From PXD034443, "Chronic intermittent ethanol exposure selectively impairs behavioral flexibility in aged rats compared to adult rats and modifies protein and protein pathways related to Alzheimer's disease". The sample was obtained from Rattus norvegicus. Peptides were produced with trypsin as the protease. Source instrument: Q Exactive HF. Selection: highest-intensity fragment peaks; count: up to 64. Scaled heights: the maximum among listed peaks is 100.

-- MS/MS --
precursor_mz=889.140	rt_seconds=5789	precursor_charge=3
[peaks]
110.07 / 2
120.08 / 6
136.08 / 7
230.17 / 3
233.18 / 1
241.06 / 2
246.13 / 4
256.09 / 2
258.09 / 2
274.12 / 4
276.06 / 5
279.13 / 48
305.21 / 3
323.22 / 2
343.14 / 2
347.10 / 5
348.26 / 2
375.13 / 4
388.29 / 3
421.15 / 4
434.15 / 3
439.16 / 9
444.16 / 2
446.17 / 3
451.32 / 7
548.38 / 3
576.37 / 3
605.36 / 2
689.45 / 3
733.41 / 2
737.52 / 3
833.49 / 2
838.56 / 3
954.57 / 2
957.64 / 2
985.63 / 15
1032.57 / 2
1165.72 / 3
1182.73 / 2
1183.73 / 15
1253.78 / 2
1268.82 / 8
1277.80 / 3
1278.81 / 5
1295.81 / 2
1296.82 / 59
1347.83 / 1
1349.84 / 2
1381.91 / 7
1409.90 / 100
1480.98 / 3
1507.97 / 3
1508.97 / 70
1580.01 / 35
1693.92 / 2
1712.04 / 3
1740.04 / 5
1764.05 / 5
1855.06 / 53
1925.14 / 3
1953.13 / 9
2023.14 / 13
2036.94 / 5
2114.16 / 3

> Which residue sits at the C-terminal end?
That is tyrosine (Y).

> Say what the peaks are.
b7+ at 1409.90 | b8+ at 1508.97 | b6+ at 1296.82 | b11+ at 1855.06 | y2+ at 279.13 | b9+ at 1580.01 | b5+ at 1183.73 | b3+ at 985.63 | y3+ at 439.16 | a6+ at 1268.82 | Y immonium at 136.08 | a7+ at 1381.91 | F immonium at 120.08 | b6-H2O+ at 1278.81 | int AC(cam)D at 347.10 | b10+ at 1740.04 | int C(cam)D at 276.06 | int C(cam)L-CO at 246.13 | int C(cam)L at 274.12 | int C(cam)DV at 375.13 | y3-H2O+ at 421.15 | a10+ at 1712.04 | a8+ at 1480.98 | int VAC(cam)D at 446.17 | whole tag at 305.21 | b5-H2O+ at 1165.72 | int C(cam)LC(cam) at 434.15 | b1+ at 737.52 | b2+ at 838.56 | b13+ at 2114.16 | int C(cam)P at 258.09 | a3+ at 957.64

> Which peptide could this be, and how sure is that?
(tmtpro)-K(tmtpro)TFPTLLVAC(cam)DVC(cam)LC(cam)PY, secure, 99%

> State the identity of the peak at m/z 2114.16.
For m/z 2114.16, the assignment is b13+: the first 13 residues (KTFPTLLVACDVC), charge 1+.